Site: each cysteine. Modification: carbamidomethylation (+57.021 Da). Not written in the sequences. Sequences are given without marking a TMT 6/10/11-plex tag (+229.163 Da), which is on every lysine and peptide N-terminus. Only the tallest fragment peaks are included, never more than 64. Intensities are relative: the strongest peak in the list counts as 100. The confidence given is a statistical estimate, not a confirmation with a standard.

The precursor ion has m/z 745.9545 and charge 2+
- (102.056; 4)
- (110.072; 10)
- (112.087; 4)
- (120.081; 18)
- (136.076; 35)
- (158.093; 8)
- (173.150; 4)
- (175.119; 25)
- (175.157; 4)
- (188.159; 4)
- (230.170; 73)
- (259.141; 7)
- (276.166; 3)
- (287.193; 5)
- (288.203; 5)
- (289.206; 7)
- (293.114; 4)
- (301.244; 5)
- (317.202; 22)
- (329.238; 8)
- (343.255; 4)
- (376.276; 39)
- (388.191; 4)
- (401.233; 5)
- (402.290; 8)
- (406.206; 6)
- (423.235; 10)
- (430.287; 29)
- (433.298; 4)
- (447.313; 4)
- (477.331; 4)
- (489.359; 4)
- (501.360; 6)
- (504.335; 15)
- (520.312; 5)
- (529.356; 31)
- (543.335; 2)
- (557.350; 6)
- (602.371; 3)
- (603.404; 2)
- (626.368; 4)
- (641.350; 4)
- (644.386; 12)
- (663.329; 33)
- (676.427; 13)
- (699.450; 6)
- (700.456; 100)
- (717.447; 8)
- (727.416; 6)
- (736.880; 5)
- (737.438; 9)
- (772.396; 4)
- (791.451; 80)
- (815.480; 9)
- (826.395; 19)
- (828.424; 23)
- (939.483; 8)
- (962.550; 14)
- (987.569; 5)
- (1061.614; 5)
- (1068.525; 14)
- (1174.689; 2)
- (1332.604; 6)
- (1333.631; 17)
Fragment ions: y_1 (376.276); y_2 (504.335); y_3 (603.404); y_4 (700.456); y_5 (815.480); y_6 (962.550); y_7 (1061.614); b_1 (317.202); b_2 (430.287); b_3 (529.356); b_4 (676.427); b_5 (791.451); b_7 (987.569); a_1 (289.206); a_2 (402.290); a_3 (501.360); p-NH3++ (737.438); imm(F) (120.081); intact tag (230.170)
Candidate sequences:
1. SLVFDPVQK, high, 99%
Mods: only the fixed ones; Mass error: +2.3 ppm; Bonds covered: 8 of 8; Neutral mass: 1489.894 Da; Order taken from the database: none

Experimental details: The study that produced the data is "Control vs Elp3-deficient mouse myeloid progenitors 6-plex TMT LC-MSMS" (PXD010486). Sample organism: Mus musculus. Conditions of this sample: material: bone marrow myeloid progenitor cells (Lineage- Sca1- Kit+); genotypes mixed: control (Elp3 floxed) and Elp3-deficient (Elp3 floxed vav-iCre), 3 each. The enzyme used for digestion was trypsin. The instrument used was Q Exactive.